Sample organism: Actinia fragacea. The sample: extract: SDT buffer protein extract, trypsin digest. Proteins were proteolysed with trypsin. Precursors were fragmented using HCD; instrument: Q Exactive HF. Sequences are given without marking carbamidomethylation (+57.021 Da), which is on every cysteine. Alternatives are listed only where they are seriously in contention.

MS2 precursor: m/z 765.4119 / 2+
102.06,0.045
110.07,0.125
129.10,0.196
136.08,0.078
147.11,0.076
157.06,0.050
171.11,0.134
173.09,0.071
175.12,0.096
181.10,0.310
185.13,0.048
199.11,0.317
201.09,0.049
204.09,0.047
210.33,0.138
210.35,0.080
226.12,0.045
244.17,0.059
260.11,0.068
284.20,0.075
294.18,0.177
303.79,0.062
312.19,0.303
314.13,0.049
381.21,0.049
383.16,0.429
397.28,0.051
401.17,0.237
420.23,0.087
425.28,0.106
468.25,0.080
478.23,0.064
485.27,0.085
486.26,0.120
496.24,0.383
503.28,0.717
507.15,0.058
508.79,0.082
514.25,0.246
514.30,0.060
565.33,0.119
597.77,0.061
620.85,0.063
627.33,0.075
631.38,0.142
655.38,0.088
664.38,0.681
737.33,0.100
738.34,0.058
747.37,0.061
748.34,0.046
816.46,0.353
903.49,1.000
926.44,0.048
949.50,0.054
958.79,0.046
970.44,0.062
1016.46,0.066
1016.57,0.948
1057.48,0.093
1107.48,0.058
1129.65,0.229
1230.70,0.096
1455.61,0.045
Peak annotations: y1 +K = 147.11, y5 = 503.28, y6 +K = 631.38, y8 +GQ = 816.46, y9 +S = 903.49, y10 +I = 1016.57, y10²⁺ = 508.79, y11 +I = 1129.65, y11²⁺ = 565.33, y12 +T = 1230.70, y13²⁺ +P = 664.38, b4 = 401.17, b5 +I = 514.25, b6 +I = 627.33, y1-H2O = 129.10, y5-H2O = 485.27, y5-NH3 = 486.26, y13-H2O²⁺ = 655.38, b4-H2O = 383.16, b5-H2O = 496.24, int. PT-CO = 171.11, int. PT-H2O = 181.10, int. PT = 199.11, int. PTI-H2O = 294.18, int. PTI = 312.19, int. DPT = 314.13, int. PTII = 425.28
Sequence: SDPTIISGQKPGTTK
Estimated probability: 0.99
Molecular formula: C65H112N18O24
Calculated mass: 1528.8097 Da
Share of listed intensity explained: 76%
Bonds covered: 9 of 14
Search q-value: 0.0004
Protein match: Ras-related protein Rab-3-like (LOC116298176, A0A6P8IC04)
Protein positions: 192-206
Specificity: one end was not made by the enzyme
Stretches of unproven order: S1-D2, G8-Q9, P11-T14